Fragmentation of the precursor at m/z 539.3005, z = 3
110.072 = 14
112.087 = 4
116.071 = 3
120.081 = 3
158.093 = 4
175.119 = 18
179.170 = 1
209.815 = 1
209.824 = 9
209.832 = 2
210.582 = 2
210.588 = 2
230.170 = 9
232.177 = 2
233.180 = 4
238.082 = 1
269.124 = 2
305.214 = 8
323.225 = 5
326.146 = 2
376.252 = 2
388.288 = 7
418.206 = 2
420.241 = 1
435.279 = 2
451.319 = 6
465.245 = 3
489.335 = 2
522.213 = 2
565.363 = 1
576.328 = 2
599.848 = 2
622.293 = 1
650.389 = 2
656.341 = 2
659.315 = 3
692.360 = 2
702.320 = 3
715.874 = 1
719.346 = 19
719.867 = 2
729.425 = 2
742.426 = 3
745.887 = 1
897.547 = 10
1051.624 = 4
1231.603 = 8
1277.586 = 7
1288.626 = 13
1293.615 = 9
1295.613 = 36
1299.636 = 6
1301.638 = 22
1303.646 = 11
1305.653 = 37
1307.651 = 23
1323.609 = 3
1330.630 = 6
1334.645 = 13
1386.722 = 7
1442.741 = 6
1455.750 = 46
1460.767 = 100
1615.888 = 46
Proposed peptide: (tmtpro)-C(cam)K(tmtpro)PGFGGER, strong, 90%
Mods: a TMTpro tag on the N-terminus, carbamidomethylation on C1 and a TMTpro tag on K2
Elemental formula: C58[13C]14H116N16[15N]4O19S
Calculated monoisotopic mass: 1614.8797 Da
Mass error: -0.0 ppm
Bonds covered: 6 of 8
Protein's organism: Python bivittatus
Precursor neutral mass: 1614.880 Da
Residues the ladder does not order: G6-E8
Assigned peaks: 175.119 y1, 418.206 y4, 622.293 y6, 719.346 y7, 576.328 y8++, 465.245 b1, 897.547 b2, 1051.624 b4, 599.848 b5++, 158.093 y1-NH3, 702.320 y7-NH3, 1615.888 precursor, 112.087 immonium R-NH3, 120.081 immonium F, 305.214 intact tag

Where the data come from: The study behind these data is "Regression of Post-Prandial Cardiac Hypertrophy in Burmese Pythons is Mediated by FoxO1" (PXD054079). Biological source: Python bivittatus. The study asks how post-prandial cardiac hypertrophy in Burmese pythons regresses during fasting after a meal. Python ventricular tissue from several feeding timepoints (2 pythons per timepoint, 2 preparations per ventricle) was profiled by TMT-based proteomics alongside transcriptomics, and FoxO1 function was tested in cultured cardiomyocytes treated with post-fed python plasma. Recorded for this sample: material: heart ventricle tissue; mixed: pooled feeding timepoints (TMT multiplex). Proteins were proteolysed with trypsin. The instrument in this experiment was Q Exactive HF-X. Fragments with a clear isotope pattern were recalculated as singly charged ions.